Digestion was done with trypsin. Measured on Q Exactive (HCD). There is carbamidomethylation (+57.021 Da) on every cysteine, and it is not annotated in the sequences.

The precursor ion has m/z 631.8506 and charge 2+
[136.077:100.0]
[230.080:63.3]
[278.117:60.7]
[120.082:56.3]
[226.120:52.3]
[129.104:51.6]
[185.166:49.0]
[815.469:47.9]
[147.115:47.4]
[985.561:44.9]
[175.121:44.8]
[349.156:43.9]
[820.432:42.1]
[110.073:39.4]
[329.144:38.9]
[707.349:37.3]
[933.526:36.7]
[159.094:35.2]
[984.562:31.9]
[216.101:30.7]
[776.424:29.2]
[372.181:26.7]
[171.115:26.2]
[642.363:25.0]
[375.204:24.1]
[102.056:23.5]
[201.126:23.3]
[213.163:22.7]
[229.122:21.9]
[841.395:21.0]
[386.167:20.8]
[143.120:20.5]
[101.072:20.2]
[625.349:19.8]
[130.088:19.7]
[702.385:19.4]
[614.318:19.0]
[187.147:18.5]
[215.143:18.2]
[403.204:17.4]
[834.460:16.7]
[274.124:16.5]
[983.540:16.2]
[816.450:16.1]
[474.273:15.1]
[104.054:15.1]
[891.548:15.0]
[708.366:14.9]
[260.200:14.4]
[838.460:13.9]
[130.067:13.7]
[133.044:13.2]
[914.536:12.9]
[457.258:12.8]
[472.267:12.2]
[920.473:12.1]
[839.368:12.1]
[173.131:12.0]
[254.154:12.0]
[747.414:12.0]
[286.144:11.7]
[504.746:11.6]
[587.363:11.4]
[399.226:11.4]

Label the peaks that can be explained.
147.12: y1 +K, 375.20: y3 +NN, 474.27: y4 +V, 587.36: y5 +L, 702.39: y6 +D, 815.47: y7 +L, 914.54: y8 +V, 985.56: y9 +A, 278.12: b2 +YN, 349.16: b3 +A, 129.10: y1-H2O, 130.09: y1-NH3, 399.23: internal AVLD, 136.08: imm. Y

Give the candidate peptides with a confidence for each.
YNAVLDLVNNK
Confidence: 99%
Other possibilities: none found

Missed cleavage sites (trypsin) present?
Zero.

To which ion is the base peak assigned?
Peak m/z 136.077 -> imm. Y: the immonium ion of tyrosine.

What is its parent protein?
Sulfhydryl oxidase 2 (QSOX2, Q6ZRP7), residues 391 to 401.